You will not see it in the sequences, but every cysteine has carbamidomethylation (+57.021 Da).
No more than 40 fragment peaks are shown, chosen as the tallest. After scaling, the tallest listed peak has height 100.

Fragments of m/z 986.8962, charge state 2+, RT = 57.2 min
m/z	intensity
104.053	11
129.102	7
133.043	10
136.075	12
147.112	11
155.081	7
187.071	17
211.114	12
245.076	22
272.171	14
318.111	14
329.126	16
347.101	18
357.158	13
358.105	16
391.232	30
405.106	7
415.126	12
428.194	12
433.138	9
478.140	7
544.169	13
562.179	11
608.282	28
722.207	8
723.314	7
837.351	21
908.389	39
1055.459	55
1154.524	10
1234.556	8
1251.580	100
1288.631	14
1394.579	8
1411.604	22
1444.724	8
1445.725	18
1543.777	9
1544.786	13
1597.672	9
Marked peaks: y1+ = 147.11 | y3+ = 391.23 | y5+ = 608.28 | y6+ = 723.31 | y7+ = 837.35 | y8+ = 908.39 | y9+ = 1055.46 | y10+ = 1154.52 | y11+ = 1251.58 | y12+ = 1411.60 | y14+ = 1597.67 | b2+ = 245.08 | b4+ = 433.14 | b5+ = 562.18 | b6+ = 722.21 | y1-H2O+ = 129.10 | y11-NH3+ = 1234.56 | y12-NH3+ = 1394.58 | b3-H2O+ = 358.11 | b4-H2O+ = 415.13 | b5-H2O+ = 544.17 | internal GE = 187.07 | internal MGE = 318.11 | internal GEC = 347.10 | internal CPV = 357.16 | internal MGEC = 478.14 | immonium M = 104.05 | immonium C(cam) = 133.04
Candidates, best first:
- EDMGECPVFANDGCPFK | 0.99
Modified residues: only the fixed ones
Mass error: -1.2 ppm
Neutral mass: 1971.778 Da
Residues the ladder does not order: E1-D2, G13-C14, P15-F16

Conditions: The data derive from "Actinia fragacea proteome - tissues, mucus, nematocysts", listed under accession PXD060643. Taxon: Actinia fragacea. Sample conditions: material: nematocysts; extract: SDT buffer protein extract, trypsin digest. Protease: trypsin. Measurements were performed with Q Exactive HF as the instrument.